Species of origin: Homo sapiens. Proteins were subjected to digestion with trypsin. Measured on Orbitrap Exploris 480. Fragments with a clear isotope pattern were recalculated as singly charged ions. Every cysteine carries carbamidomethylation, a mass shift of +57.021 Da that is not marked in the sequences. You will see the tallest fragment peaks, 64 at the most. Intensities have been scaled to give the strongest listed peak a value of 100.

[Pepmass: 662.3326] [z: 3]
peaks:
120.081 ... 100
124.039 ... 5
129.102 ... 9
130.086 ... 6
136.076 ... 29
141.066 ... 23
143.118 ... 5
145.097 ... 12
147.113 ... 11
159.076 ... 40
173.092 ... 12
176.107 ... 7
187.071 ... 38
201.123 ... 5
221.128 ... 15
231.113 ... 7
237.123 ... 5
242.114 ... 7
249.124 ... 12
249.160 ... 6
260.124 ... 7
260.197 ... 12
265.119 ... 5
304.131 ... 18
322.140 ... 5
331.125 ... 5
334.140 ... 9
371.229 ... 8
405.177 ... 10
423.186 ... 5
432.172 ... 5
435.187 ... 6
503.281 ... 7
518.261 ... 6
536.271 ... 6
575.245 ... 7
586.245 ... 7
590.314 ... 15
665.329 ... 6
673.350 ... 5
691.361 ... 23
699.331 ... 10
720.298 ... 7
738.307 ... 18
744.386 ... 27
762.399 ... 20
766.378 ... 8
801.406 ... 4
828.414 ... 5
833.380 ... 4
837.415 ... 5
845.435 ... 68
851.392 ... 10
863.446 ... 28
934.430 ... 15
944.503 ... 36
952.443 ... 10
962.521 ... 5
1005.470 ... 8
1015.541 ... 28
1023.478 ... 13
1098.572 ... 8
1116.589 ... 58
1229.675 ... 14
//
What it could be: {"GEFTGTYITAVT[Dehydrated]ATSNEIK": "60%", "GEFTGTYIT[Dehydrated]AVTATSNEIK": "20%", "GEFTGT[Dehydrated]YITAVTATSNEIK": "5%"}
Protein: Avidin (AVD, P02701)
Annotation (first sequence): F immonium (120.081) | y1-H2O (129.102) | y1-NH3 (130.086) | Y immonium (136.076) | internal TA-CO (145.097) | y1 (147.113) | a2 (159.076) | internal TA (173.092) | b2 (187.071) | internal FT-CO (221.128) | internal FT-H2O (231.113) | internal TY-CO (237.123) | internal TGT-H2O (242.114) | internal FT (249.124) | internal TGT (260.124) | y2 (260.197) | internal TY (265.119) | internal GTY-H2O (304.131) | internal GTY (322.140) | internal SNE (331.125) | b3 (334.140) | y3-H2O (371.229) | internal TGTY (423.186) | internal TSNE (432.172) | b4 (435.187) | y4 (503.281) | b6-H2O (575.245) | y5 (590.314) | y6-H2O (673.350) | y6 (691.361) | b7-H2O (738.307) | y7-H2O (744.386) | y7 (762.399) | y8-NH3 (828.414) | y8 (845.435) | b8-H2O (851.392) | y9 (944.503) | b9-H2O (952.443) | y10 (1015.541) | b10-H2O (1023.478) | y11-H2O (1098.572) | y11 (1116.589) | y12 (1229.675)